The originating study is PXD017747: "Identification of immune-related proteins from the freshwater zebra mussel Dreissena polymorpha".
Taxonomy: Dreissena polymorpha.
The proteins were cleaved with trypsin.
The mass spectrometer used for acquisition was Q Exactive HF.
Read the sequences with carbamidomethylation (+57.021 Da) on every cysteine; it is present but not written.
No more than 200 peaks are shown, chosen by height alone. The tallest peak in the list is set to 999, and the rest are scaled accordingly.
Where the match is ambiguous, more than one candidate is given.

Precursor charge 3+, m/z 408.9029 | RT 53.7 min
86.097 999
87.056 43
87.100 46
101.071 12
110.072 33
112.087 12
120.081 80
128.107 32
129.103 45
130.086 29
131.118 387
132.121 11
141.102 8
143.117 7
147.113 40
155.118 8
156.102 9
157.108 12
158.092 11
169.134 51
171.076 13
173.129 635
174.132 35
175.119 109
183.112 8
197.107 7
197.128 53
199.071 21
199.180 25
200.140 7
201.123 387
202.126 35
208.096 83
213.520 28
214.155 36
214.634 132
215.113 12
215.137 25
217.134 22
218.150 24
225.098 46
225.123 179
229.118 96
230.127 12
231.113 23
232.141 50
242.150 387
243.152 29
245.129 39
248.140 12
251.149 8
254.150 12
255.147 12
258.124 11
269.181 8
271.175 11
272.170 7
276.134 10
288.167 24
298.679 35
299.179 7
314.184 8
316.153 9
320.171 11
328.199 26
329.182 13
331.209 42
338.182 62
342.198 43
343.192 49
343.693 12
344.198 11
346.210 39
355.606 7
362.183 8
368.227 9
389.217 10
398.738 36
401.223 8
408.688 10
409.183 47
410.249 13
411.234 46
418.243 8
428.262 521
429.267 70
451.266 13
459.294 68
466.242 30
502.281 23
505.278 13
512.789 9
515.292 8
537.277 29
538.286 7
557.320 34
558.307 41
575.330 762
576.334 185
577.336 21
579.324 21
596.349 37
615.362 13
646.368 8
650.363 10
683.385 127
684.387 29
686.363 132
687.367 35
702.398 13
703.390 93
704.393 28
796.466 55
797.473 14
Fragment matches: {"147.113": "y1", "218.150": "y2", "346.210": "y3", "459.294": "y4", "596.349": "y5", "298.679": "y5++", "683.385": "y6", "342.198": "y6++", "796.466": "y7", "398.738": "y7++", "512.789": "y9++", "201.123": "b2", "316.153": "b3", "129.103": "y1-H2O", "130.086": "y1-NH3", "200.140": "y2-H2O", "328.199": "y3-H2O", "329.182": "y3-NH3", "579.324": "y5-NH3", "183.112": "b2-H2O", "173.129": "a2", "320.171": "int ISH-H2O", "338.182": "int ISH", "451.266": "int IISH", "466.242": "int SHLQ", "86.097": "imm. L/I", "101.071": "imm. Q", "110.072": "imm. H", "87.100": "imm. L/I M+1", "174.132": "a2 M+1", "202.126": "b2 M+1", "299.179": "y5++ M+1", "684.387": "y6 M+1", "797.473": "y7 M+1"}
Proposed sequence: SLDIISHLQAK
P(correct): 99%
Molecular formula: C54H93N15O17; Calculated monoisotopic mass: 1223.6874 Da; Error: -0.4 ppm; Bond coverage: 9 of 10; Protein: Prefoldin subunit 3 (DPMN_040951, A0A9D4HVI8); Position in protein: 77-87; Protein's organism: Dreissena polymorpha; Neutral mass: 1223.687 Da; Order taken from the database: S1-L2